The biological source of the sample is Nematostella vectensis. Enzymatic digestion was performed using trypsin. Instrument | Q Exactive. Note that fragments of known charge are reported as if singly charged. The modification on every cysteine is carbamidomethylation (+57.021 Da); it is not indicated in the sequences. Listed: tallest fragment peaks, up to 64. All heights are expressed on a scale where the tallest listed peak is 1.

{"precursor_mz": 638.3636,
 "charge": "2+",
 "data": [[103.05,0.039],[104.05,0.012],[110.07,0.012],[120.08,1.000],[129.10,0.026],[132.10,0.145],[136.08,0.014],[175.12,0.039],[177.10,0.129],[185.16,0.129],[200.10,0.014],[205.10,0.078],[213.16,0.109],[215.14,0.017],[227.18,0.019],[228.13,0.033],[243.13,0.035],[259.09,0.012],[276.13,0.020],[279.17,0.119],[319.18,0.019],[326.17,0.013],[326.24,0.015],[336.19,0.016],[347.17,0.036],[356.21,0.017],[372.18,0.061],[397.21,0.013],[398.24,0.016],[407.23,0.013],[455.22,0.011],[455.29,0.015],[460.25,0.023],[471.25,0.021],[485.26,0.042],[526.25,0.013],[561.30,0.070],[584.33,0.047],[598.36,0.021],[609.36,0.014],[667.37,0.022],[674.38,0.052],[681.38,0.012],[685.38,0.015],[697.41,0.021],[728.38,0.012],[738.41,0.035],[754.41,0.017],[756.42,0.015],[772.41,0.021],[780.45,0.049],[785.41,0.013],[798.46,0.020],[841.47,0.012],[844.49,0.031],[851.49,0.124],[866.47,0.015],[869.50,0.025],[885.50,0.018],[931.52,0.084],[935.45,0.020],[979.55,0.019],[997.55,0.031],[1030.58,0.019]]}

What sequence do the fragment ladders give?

From precursor m/z 638.3636 and charge 2+, the neutral mass comes to 1274.713 Da.

y series, read from the C-terminus, beginning at water plus a proton (19.018):
y1 132.10: +113.08 = L/I
y2 279.17: +147.07 = F
y3 336.19: +57.02 = G
y4 407.23: +71.04 = A
Last y ion to MH+: 868.49 = an unresolved gap

b ladder (N-terminus first), start = proton (1.007):
b2 213.16: +212.15 = possibly L/I + V
b3 326.24: +113.08 = L/I
b4 455.29: +129.05 = E
b5 584.33: +129.04 = E
b6 697.41: +113.08 = L/I
b7 798.46: +101.05 = T
b8 869.50: +71.04 = A
b? 997.55: +128.05 = possibly Q, or A + G
Step from the final b ion to the whole peptide (MH+ - H2O): 260.16 = possibly F + L/I

Reading, N- to C-terminus: [gap 212.15]LEELTAAGFL (unresolved stretches are given as masses). Mass does not tell L from I, so L stands for either.

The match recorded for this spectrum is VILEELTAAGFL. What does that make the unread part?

212.15 Da is VI, whose residues add up to 212.152.
Its calculated mass is 1274.712 Da, and the precursor gives 1274.713.

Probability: 99%
Identified fragments:
120.08  Imm-F
132.10  y1
177.10  int GF-CO
185.16  a2
200.10  int AAG
205.10  int GF
213.16  b2
215.14  int LT
227.18  int IL
243.13  int LE
259.09  int EE
276.13  int AGF
279.17  y2
326.24  b3
336.19  y3
347.17  int AAGF
372.18  int LEE
407.23  y4
455.29  b4
485.26  int ILEE
561.30  y6-H2O
584.33  b5
674.38  y7-H2O
697.41  b6
780.45  b7-H2O
798.46  b7
851.49  b8-H2O
869.50  b8
979.55  b10-H2O
997.55  b10